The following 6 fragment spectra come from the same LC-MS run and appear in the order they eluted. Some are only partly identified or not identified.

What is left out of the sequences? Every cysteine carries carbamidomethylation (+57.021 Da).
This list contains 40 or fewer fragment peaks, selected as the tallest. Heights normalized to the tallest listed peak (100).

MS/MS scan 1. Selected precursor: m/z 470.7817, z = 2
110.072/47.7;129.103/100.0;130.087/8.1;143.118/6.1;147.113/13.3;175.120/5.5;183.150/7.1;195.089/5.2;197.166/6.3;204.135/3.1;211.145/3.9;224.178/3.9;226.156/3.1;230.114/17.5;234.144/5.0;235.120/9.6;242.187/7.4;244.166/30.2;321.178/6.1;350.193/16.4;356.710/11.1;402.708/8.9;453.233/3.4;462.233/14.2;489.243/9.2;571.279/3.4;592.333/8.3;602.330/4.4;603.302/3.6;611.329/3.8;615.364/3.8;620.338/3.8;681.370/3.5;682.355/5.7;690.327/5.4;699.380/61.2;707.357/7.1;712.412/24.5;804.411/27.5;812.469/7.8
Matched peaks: [(129.103, "y1-H2O"), (130.087, "y1-NH3"), (147.113, "y1"), (204.135, "y2"), (224.178, "b2-H2O"), (242.187, "b2"), (350.193, "y7²⁺"), (489.243, "y5"), (602.330, "y6"), (682.355, "y7-NH3"), (699.380, "y7"), (812.469, "y8")]
Peptide call: KLPINGNGK
Reliability: 0.99
Calculated mass: 939.5502 Da
Precursor error: -1.4 ppm
Share of listed intensity explained: 46%
Cleavages seen: 6 of 8
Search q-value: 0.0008
Order taken from the database: N5-N7

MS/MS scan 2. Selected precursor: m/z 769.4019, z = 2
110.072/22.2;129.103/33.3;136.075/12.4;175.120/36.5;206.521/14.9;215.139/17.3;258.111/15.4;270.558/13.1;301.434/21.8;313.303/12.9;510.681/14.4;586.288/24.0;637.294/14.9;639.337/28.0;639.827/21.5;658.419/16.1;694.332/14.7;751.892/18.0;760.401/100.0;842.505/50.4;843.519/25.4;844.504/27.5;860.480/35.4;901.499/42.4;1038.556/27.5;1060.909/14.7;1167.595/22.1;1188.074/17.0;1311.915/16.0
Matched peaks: [(110.072, "imm(H)"), (175.120, "y1"), (215.139, "a2"), (637.294, "b5"), (639.337, "y11-H2O²⁺"), (639.827, "y11-NH3²⁺"), (658.419, "y5"), (760.401, "p-H2O²⁺"), (844.504, "y7"), (901.499, "y8"), (1038.556, "y9"), (1167.595, "y10")]
Peptide call: ELQEHGADELLKR
Reliability: 0.99
Calculated mass: 1536.7896 Da
Precursor error: -0.2 ppm
Share of listed intensity explained: 52%
Cleavages seen: 6 of 12
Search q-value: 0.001
Order taken from the database: E1-Q3, A7-D8, E9-K12

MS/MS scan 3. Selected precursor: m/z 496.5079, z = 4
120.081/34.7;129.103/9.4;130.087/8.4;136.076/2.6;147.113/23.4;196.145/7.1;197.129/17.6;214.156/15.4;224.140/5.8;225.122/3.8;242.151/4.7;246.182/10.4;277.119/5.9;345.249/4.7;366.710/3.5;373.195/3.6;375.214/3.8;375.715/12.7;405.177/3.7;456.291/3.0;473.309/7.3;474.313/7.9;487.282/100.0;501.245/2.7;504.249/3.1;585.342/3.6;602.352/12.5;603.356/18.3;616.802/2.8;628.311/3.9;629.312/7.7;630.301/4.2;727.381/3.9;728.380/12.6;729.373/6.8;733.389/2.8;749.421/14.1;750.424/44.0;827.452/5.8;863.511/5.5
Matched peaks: nothing assigned
Peptide call: unknown

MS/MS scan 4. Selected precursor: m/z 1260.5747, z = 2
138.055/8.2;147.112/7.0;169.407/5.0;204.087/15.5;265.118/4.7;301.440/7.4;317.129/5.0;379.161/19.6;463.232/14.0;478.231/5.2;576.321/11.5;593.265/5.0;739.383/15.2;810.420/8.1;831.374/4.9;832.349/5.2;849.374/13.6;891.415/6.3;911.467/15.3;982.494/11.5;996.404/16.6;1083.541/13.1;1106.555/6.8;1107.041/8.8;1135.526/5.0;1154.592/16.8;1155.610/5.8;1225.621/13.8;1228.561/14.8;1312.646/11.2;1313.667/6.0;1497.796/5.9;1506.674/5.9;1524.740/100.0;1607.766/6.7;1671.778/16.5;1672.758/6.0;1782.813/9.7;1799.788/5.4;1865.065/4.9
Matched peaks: [(147.112, "y1"), (265.118, "b2"), (317.129, "int(CGV)"), (379.161, "b3"), (463.232, "y4"), (478.231, "b4"), (576.321, "y5"), (593.265, "b5"), (739.383, "y6"), (810.420, "y7"), (831.374, "b7-H2O"), (832.349, "b7-NH3"), (849.374, "b7"), (891.415, "y17-H2O²⁺"), (911.467, "y8"), (982.494, "y9"), (996.404, "b8"), (1083.541, "y10"), (1154.592, "y11"), (1225.621, "y12"), (1312.646, "y13"), (1524.740, "y15"), (1607.766, "y16-CH4SO"), (1671.778, "y16"), (1782.813, "y17-NH3")]
Peptide call: TYNVDQQM[+15.9949]PDSAATATAYLCGVK
Reliability: 0.99
Calculated mass: 2519.1308 Da
Precursor error: +1.6 ppm
Share of listed intensity explained: 76%
Cleavages seen: 17 of 22
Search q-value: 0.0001
Order taken from the database: T1-Y2, P9-D10, C20-V22

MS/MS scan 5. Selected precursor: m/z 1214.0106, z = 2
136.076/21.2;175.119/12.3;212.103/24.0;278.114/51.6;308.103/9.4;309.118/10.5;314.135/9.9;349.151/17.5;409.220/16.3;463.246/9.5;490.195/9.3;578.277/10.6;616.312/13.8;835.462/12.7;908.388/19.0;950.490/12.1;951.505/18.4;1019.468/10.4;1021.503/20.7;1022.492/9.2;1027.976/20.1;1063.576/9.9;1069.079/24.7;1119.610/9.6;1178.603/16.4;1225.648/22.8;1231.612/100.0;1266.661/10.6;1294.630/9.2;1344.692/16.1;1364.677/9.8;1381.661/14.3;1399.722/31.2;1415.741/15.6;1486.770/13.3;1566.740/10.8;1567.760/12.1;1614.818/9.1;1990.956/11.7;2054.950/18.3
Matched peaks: [(175.119, "y1"), (308.103, "b2"), (409.220, "y3"), (1294.630, "y12"), (1381.661, "y13")]
Peptide call: FCFEGM[+15.9949]EESGSEGLDDLVFSR
Reliability: 0.90
Calculated mass: 2426.0042 Da
Precursor error: +1.0 ppm
Share of listed intensity explained: 9%
Cleavages seen: 5 of 20
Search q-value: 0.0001
Order taken from the database: F1-C2, F3-E8, G10-V18, F19-S20

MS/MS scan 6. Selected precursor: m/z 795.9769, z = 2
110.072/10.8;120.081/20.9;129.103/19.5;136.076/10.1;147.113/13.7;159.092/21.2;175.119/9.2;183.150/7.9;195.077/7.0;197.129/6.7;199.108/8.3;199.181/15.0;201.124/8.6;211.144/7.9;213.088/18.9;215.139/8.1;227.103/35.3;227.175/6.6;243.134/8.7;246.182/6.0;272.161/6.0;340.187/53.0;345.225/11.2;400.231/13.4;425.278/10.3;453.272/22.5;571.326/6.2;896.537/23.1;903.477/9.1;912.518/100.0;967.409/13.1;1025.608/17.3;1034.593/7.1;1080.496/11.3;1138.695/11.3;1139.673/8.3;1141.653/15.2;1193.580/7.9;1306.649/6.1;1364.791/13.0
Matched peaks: [(175.119, "y1"), (199.181, "a2"), (227.175, "b2"), (340.187, "int(LPE)"), (345.225, "y3"), (425.278, "a4"), (453.272, "b4"), (912.518, "y8"), (1025.608, "y9"), (1138.695, "y10"), (1364.791, "y12")]
Peptide call: ILPEIIPILEDGLR
Reliability: 0.90
Calculated mass: 1589.9392 Da
Precursor error: +0.0 ppm
Share of listed intensity explained: 44%
Cleavages seen: 6 of 13
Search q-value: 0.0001
Order taken from the database: P3-E4, P7-D11, G12-L13

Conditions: Sample from Danio rerio. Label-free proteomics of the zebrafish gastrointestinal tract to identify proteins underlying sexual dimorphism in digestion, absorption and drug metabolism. Recorded for this sample: material: gastrointestinal tract. enzyme=trypsin. Acquired on Q Exactive HF with HCD.